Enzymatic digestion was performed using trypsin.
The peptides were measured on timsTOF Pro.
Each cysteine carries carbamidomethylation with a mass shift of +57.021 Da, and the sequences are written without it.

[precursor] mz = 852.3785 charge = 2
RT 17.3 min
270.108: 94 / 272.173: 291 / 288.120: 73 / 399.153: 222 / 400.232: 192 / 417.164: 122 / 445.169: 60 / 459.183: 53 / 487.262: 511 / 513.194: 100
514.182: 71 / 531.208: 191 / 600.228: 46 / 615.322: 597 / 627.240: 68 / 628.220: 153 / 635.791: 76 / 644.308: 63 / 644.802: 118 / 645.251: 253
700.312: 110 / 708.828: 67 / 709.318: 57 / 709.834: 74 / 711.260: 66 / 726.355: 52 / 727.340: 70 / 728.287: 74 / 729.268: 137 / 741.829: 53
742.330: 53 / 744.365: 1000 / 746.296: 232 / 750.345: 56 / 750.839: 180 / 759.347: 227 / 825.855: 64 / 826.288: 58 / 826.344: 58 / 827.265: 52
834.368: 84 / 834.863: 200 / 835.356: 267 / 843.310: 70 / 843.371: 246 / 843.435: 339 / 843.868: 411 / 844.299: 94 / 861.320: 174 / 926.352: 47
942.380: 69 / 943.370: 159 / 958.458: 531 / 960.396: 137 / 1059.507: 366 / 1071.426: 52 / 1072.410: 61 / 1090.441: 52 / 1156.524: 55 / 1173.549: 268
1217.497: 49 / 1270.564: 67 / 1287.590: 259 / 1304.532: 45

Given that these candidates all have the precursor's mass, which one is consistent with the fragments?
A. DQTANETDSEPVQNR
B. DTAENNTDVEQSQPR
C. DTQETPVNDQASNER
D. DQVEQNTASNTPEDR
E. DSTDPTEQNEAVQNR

B, peptide DTAENNTDVEQSQPR.

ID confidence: very high, 99%
Fragment ions:
b3-H2O 270.11
y2 272.17
b3 288.12
b4-H2O 399.15
y3 400.23
b4 417.16
int. NNTD 445.17
int. ENNT 459.18
y4 487.26
b5-H2O 513.19
b5-NH3 514.18
b5 531.21
y5 615.32
b6-H2O 627.24
b6-NH3 628.22
y11-NH3^2 635.79
y11^2 644.31
b6 645.25
y12-NH3^2 700.31
y12^2 708.83
y6-H2O 726.36
y6-NH3 727.34
b7-H2O 728.29
b7-NH3 729.27
y6 744.37
b7 746.30
b8-H2O 843.31
prec-H2O^2 843.37
y7 843.44
prec-NH3^2 843.87
b8-NH3 844.30
b8 861.32
b9-H2O 942.38
b9-NH3 943.37
y8 958.46
b9 960.40
y9 1059.51
b10-H2O 1071.43
b10-NH3 1072.41
y10-NH3 1156.52
y10 1173.55
b11 1217.50
y11-NH3 1270.56
y11 1287.59
b12 1304.53